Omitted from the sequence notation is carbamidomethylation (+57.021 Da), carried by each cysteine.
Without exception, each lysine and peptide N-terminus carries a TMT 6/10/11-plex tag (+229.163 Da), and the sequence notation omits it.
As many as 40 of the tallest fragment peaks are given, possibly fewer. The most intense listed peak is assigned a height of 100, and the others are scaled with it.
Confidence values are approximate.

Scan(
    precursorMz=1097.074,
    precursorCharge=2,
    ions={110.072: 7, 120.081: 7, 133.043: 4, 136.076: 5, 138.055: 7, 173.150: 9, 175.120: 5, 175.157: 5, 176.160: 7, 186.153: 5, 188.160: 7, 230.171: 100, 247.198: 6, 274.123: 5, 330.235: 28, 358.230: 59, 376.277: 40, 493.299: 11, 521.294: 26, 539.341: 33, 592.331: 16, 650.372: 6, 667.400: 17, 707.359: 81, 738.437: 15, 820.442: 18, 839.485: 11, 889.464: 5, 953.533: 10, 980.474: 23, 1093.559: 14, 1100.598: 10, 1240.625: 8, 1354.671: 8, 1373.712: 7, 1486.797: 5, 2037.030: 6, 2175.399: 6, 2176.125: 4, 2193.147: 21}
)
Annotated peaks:
y1 +K 376.277
y2 +Y 539.341
y3 +Q 667.400
y4 +A 738.437
y5 +T 839.485
y6 +N 953.533
y7 +F 1100.598
y9 +CL 1373.712
y10 +I 1486.797
b1 +Q 358.230
b2 +Y 521.294
b3 +A 592.331
b4 +D 707.359
b5 +I 820.442
b6 +C 980.474
b7 +L 1093.559
b8 +F 1240.625
b9 +N 1354.671
y3-NH3 650.372
a1 330.235
a2 493.299
parent 2193.147
internal-IC 274.123
Imm-F 120.081
Imm-C(cam) 133.043
Imm-Y 136.076
cleaved tag 230.171
ID: QYADICLFNTAQYK [99%]
Modifications: only the fixed ones; Molecular formula: C94[13C]8H155N21[15N]2O28S; Intensity explained: 88%; Backbone bonds with an ion: 13 of 13; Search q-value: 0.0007

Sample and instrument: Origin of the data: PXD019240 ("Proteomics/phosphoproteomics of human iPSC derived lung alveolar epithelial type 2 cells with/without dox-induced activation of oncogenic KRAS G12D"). The biological material was derived from Homo sapiens. Experimental condition: strain: iPSC line with NKX2-1 GFP and SFTPC tdTomato reporters; material: iPSC-derived alveolar epithelial type 2 cells; genotype: doxycycline-inducible KRAS G12D in AAVS1; extract: whole proteome; tmt mix: doxycycline vs vehicle. Digestion enzyme: trypsin. Spectra from Q Exactive HF-X. Processing: isotope clusters collapsed and converted to charge 1; other peaks left as measured.